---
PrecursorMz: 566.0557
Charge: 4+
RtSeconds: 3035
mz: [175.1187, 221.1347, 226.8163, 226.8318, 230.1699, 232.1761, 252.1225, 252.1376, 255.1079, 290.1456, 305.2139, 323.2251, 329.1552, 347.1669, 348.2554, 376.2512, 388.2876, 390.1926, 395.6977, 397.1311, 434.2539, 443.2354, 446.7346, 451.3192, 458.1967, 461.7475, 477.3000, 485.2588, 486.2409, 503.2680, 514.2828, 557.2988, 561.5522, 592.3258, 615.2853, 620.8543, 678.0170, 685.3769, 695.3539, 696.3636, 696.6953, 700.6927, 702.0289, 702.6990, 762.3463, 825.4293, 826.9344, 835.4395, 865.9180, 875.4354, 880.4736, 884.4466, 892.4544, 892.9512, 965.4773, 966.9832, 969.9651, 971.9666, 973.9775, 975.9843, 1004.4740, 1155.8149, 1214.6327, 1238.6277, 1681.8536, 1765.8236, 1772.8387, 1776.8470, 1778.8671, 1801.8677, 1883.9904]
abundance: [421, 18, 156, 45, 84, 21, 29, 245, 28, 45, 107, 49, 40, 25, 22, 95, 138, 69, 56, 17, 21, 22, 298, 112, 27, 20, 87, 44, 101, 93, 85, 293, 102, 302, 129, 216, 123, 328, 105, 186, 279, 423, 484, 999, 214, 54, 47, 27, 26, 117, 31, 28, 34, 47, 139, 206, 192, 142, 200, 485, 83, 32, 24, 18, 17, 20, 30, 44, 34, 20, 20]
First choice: [TMTpro]-ATDESK[TMTpro]ELFEGRDR (0.99)
PTMs: a TMTpro tag on the N-terminus and a TMTpro tag on K6
Elemental formula: C84[13C]14H159N23[15N]4O33
Cleavages seen: 10 of 13
Measured neutral mass: 2260.194 Da
Order not shown by the fragments: S5-K6, F9-E10, G11-R12
Peak identities:
y1: 175.1187
y2: 290.1456
y4: 503.2680
y4++: 252.1376
y6++: 390.1926
y7: 892.4544
y7++: 446.7346
y10+++: 514.2828
y11++: 835.4395
y11+++: 557.2988
y12++: 892.9512
b1: 376.2512
b2: 477.3000
b3: 592.3258
b6++: 620.8543
b7++: 685.3769
b13+++: 696.3636
y4-H2O: 485.2588
y4-NH3: 486.2409
y5-NH3: 615.2853
y6-NH3: 762.3463
y7-NH3: 875.4354
y8-NH3: 1004.4740
y11-NH3++: 826.9344
y12-NH3++: 884.4466
a1: 348.2554
p-H2O++++: 561.5522
internal GRD: 329.1552
internal EGRD: 458.1967
whole tag: 305.2139
b13+++ iso1: 696.6953

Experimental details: The digest was prepared with trypsin. Which instrument? Orbitrap Fusion Lumos.